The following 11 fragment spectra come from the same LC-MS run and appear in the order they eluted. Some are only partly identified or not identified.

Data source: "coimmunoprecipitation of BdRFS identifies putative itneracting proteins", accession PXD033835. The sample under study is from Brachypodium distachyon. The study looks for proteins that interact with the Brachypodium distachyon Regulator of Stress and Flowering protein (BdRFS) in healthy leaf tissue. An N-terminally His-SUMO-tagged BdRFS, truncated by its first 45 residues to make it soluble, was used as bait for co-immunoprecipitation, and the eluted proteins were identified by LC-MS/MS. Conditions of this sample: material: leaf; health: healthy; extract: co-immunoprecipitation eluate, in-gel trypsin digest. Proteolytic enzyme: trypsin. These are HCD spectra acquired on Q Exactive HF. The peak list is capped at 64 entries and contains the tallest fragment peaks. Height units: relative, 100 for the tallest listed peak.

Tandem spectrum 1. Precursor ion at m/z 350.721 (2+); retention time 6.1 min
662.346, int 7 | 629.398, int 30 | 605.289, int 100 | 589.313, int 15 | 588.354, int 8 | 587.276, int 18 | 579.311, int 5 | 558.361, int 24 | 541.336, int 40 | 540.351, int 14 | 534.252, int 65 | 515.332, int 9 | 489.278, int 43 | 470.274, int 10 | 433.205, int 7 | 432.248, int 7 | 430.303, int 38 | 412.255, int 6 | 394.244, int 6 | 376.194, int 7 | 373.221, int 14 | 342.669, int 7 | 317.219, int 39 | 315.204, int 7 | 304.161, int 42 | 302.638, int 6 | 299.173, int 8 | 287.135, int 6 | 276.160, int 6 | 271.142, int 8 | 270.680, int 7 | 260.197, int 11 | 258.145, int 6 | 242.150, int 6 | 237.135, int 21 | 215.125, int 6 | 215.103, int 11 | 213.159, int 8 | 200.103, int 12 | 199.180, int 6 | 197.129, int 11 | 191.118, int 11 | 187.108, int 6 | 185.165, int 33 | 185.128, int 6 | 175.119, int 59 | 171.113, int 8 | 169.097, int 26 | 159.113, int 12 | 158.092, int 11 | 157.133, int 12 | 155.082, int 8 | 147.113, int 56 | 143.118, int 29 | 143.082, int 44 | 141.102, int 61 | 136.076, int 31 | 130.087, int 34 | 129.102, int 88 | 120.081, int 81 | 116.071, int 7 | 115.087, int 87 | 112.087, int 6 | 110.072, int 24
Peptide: AAQLGLK
Assignment confidence: probable
Marked peaks:
115.087  a2+
129.102  y1-H2O+
130.087  y1-NH3+
143.082  b2+
147.113  y1+
260.197  y2+
271.142  b3+
299.173  internal-QLG
315.204  y6++
317.219  y3+
412.255  internal-QLGL
430.303  y4+
541.336  y5-NH3+
558.361  y5+
629.398  y6+

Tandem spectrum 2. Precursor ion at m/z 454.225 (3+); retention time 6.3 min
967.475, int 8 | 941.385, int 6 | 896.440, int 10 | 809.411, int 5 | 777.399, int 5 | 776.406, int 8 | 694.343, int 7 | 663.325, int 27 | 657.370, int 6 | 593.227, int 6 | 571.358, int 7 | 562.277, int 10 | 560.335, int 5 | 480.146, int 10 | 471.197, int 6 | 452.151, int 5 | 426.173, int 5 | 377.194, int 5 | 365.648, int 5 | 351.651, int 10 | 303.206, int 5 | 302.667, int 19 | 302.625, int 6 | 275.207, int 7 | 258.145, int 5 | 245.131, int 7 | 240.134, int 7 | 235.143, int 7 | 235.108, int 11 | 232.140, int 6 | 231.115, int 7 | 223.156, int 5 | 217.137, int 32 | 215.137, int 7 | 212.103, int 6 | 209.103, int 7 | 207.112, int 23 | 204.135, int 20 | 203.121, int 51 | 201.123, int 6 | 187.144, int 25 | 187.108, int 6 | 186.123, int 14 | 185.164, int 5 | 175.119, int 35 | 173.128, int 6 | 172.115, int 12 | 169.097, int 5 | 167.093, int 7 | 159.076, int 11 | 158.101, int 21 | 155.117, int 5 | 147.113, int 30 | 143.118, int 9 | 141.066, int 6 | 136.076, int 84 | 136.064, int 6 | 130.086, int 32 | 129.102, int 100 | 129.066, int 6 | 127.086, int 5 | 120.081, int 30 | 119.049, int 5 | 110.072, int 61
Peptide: MVYASSNEGFKK
Assignment confidence: probable
Marked peaks:
120.081  Imm-F
129.102  y1-H2O+
130.086  y1-NH3+
136.076  Imm-Y
147.113  y1+
203.121  a2+
231.115  b2+
275.207  y2+
809.411  y7+
896.440  y8+
967.475  y9+

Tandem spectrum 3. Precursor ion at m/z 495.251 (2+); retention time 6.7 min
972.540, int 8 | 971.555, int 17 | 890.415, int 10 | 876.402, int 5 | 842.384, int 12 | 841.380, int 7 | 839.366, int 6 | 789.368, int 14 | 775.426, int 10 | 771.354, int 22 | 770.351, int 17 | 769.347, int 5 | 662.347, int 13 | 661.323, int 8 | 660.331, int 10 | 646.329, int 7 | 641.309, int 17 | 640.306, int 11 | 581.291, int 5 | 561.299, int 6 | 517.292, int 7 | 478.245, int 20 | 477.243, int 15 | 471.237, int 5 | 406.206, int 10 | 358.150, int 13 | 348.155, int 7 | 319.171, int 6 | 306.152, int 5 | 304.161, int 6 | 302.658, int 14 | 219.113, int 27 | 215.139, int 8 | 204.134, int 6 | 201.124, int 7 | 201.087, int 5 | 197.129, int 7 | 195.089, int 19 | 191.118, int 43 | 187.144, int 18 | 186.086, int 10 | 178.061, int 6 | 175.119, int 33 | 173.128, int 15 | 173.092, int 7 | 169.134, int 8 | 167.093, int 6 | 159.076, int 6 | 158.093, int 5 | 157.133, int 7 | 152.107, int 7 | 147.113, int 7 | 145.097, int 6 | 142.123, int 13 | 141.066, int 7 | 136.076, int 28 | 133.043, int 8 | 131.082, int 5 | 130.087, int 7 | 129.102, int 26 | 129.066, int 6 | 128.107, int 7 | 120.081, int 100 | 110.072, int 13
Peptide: LSQEEIDR
Assignment confidence: favoured
Could also be: VTEEDLQR - outside chance
Another sequence also explains some of the peaks.
Marked peaks (best match):
158.093  y1-NH3+
173.128  a2+
175.119  y1+
201.124  b2+
661.323  y5+
771.354  y6-H2O+
789.368  y6+
876.402  y7+
Likely also present: FAEYASSGR, 2+, precursor 494.23. Ions: b2+ 219.113, y3+ 319.171, b3+ 348.155, y4+ 406.206, y5+ 477.243, y6+ 640.306, y7+ 769.347

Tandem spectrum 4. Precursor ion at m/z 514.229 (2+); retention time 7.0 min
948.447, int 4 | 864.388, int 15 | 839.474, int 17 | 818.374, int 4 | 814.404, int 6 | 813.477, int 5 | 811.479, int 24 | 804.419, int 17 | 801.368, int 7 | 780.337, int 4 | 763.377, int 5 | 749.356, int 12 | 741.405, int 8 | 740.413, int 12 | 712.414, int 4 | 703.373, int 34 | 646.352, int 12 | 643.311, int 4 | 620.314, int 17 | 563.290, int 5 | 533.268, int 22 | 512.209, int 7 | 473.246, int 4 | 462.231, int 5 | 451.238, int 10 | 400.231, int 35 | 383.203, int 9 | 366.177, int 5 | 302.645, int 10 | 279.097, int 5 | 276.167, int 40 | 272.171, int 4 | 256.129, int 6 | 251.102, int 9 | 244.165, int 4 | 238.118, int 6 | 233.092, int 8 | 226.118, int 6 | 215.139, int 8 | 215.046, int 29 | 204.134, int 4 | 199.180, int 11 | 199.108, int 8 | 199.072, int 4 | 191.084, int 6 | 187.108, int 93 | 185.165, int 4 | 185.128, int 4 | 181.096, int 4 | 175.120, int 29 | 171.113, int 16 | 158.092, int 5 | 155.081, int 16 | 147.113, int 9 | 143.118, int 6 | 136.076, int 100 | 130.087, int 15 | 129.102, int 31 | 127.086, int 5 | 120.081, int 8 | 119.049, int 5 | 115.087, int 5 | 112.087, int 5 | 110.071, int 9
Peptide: unknown

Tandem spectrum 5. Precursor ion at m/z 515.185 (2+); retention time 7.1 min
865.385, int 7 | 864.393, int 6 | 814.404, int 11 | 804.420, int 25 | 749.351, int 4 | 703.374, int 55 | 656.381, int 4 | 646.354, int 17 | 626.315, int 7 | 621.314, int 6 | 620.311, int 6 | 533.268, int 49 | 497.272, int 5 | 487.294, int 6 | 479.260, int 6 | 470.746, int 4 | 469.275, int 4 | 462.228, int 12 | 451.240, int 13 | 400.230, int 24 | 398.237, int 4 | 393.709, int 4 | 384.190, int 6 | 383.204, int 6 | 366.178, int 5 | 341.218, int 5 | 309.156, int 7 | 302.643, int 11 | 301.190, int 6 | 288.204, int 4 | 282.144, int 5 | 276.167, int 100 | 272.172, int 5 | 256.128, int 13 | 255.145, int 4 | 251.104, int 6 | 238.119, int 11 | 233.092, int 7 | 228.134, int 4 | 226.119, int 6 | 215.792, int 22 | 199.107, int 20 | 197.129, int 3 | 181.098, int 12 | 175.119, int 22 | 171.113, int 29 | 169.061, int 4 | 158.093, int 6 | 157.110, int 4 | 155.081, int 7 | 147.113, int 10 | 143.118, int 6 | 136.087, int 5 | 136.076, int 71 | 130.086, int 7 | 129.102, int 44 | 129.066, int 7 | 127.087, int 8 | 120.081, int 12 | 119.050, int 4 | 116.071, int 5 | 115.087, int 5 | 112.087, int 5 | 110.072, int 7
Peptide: unknown

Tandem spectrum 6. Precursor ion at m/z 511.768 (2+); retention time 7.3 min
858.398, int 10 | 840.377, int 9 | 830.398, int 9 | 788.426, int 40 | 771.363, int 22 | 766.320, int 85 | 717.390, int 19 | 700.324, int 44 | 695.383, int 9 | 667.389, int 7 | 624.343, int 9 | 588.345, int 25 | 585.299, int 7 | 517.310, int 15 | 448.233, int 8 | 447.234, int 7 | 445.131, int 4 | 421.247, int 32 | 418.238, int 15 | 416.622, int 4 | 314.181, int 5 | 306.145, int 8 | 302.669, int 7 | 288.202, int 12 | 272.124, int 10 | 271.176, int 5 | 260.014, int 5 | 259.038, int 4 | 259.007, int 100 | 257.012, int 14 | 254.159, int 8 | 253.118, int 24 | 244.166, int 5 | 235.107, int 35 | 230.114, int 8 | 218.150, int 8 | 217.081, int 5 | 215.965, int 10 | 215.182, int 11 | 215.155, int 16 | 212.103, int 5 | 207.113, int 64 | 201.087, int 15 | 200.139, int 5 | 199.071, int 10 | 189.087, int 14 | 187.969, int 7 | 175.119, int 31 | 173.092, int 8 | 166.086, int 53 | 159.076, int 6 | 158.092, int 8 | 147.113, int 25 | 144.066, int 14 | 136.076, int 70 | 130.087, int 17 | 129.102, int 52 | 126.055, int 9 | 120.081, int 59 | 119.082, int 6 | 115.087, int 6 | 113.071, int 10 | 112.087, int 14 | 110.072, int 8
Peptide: AYAEAVTAAR
Assignment confidence: probable
Marked peaks:
112.087  Imm-R-NH3
136.076  Imm-Y
158.092  y1-NH3+
175.119  y1+
207.113  a2+
235.107  b2+
272.124  internal-AEA
306.145  b3+
418.238  y4+
517.310  y5+
588.345  y6+
717.390  y7+
788.426  y8+
830.398  b9-H2O+

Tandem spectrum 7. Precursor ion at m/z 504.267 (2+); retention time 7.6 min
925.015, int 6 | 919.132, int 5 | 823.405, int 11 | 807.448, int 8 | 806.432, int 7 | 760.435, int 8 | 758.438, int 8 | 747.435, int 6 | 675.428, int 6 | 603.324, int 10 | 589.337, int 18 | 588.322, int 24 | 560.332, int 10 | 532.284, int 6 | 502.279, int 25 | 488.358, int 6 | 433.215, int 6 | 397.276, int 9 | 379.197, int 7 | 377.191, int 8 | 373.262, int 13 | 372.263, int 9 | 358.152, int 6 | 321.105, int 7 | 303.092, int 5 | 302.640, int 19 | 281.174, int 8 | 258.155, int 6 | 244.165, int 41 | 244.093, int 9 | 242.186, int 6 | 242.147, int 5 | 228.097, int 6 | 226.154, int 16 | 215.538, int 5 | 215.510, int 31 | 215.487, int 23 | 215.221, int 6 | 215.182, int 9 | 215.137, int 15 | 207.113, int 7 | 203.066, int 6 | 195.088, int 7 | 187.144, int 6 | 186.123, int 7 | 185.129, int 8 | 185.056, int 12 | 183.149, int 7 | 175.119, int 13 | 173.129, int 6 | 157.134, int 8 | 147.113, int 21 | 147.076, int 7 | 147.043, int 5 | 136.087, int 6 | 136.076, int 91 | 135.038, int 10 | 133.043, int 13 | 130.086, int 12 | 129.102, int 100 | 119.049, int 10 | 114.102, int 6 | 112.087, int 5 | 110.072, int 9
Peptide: IAGYAVSGGGR
Assignment confidence: favoured
Marked peaks:
112.087  Imm-R-NH3
136.076  Imm-Y
157.134  a2+
175.119  y1+
185.129  b2+
242.147  b3+
433.215  y5+
532.284  y6+
603.324  y7+
823.405  y9+

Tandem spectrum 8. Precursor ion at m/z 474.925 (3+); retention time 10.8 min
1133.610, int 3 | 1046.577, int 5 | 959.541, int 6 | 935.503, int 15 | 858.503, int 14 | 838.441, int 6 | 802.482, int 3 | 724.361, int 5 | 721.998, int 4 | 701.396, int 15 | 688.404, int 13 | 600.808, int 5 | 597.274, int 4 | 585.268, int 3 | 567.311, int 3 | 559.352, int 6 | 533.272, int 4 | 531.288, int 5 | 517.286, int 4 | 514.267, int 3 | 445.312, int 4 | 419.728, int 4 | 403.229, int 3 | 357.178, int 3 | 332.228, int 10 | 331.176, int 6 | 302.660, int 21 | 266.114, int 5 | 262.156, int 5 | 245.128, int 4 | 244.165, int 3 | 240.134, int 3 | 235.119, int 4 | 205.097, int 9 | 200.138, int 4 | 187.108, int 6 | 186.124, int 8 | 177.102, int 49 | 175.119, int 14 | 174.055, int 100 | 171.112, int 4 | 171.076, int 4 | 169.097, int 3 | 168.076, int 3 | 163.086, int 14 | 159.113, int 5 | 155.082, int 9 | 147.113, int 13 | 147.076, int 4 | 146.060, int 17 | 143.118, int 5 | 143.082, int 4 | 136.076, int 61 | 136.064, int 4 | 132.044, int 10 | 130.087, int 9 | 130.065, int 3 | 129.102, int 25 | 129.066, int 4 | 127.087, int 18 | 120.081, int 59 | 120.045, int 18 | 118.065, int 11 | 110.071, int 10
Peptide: no reliable match

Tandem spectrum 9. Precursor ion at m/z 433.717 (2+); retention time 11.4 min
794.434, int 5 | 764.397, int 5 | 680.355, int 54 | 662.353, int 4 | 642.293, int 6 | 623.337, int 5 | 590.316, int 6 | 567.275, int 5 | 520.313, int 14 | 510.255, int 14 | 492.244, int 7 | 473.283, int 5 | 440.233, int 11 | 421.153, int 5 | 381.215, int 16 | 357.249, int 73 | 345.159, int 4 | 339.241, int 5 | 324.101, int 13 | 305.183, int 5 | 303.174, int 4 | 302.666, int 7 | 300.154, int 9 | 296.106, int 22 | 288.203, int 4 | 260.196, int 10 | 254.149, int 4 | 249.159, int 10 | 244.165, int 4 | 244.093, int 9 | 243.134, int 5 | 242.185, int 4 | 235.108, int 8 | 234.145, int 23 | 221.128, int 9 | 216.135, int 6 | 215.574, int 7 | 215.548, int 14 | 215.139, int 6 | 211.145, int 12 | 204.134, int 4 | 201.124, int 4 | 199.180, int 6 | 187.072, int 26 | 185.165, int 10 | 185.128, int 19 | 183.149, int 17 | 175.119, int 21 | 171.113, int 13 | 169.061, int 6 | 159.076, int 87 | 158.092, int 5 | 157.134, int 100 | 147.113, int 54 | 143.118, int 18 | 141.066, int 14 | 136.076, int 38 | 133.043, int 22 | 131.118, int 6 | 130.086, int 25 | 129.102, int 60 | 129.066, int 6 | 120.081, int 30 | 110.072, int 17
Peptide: DAGLEFSK
Assignment confidence: probable
Marked peaks:
120.081  Imm-F
129.102  y1-H2O+
130.086  y1-NH3+
147.113  y1+
159.076  a2+
169.061  b2-H2O+
187.072  b2+
216.135  y2-H2O+
234.145  y2+
244.093  b3+
300.154  internal-GLE
381.215  y3+
492.244  y4-H2O+
510.255  y4+
623.337  y5+
662.353  y6-H2O+
680.355  y6+

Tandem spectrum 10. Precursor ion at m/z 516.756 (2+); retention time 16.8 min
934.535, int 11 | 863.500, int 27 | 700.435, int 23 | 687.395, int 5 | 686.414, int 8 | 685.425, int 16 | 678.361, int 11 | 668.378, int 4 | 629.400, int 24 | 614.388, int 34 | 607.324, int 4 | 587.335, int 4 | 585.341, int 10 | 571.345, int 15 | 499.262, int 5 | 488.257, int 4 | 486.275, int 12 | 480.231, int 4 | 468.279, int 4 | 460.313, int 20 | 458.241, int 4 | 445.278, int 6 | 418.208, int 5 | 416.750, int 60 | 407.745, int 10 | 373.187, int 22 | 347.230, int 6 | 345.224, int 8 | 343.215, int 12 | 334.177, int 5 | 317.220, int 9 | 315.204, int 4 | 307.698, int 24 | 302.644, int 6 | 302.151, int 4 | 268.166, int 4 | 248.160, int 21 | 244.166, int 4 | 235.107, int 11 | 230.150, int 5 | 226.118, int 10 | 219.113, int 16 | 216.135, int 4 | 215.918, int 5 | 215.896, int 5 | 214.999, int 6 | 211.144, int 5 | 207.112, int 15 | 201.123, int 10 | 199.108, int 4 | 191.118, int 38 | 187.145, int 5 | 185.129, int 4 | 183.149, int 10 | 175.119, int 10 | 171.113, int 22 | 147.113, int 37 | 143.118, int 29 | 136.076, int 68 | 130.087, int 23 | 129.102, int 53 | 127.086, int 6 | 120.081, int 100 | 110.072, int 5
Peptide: unknown
Some peaks fit a peptide that may have been co-isolated: VAYALAQGLK, 2+, precursor 517.31. Ions: y1+ 147.113, b2+ 171.113, y3+ 317.220, b3+ 334.177, y4+ 445.278, y6+ 629.400, y7+ 700.435, y8+ 863.500, y9+ 934.535

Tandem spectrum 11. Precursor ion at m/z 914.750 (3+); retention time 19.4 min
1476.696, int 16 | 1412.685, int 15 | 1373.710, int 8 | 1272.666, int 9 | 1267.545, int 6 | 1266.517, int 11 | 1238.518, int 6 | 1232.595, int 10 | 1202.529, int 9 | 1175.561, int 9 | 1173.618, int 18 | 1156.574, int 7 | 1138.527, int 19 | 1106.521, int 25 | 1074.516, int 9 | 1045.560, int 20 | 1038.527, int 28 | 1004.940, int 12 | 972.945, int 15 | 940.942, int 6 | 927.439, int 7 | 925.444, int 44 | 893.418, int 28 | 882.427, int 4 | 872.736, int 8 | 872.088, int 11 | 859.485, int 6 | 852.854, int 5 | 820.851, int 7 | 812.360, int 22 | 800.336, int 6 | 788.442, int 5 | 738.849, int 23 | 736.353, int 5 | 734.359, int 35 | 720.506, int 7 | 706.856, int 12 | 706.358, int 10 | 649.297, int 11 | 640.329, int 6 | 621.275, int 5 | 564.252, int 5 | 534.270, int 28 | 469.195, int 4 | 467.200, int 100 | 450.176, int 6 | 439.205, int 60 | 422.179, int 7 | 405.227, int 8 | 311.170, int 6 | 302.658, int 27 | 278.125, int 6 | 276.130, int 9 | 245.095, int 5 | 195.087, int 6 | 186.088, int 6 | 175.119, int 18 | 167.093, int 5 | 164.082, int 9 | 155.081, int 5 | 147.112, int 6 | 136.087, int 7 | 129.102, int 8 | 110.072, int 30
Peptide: ANSGHPGLPM[Oxidation]GC[Carbamidomethyl]APM[Oxidation]GHILYDEVMR
Assignment confidence: secure
Marked peaks:
110.072  Imm-H
155.081  internal-PG
167.093  internal-GH-CO
175.119  y1+
186.088  b2+
195.087  internal-GH
245.095  internal-PM[Oxidation]
405.227  y3+
439.205  a5+
450.176  b5-NH3+
467.200  b5+
534.270  y4+
564.252  b6+
621.275  b7+
649.297  y5+
706.358  a8+
706.856  y12-CH4SO++
734.359  b8+
738.849  y12++
812.360  y6+
852.854  b17++
893.418  p-CH4SO+++
925.444  y7+
972.945  y17-CH4SO++
1004.940  y17++
1038.527  y8+
1106.521  y20-CH4SO++
1138.527  y20++
1202.529  b13-CH4SO+
1476.696  y12+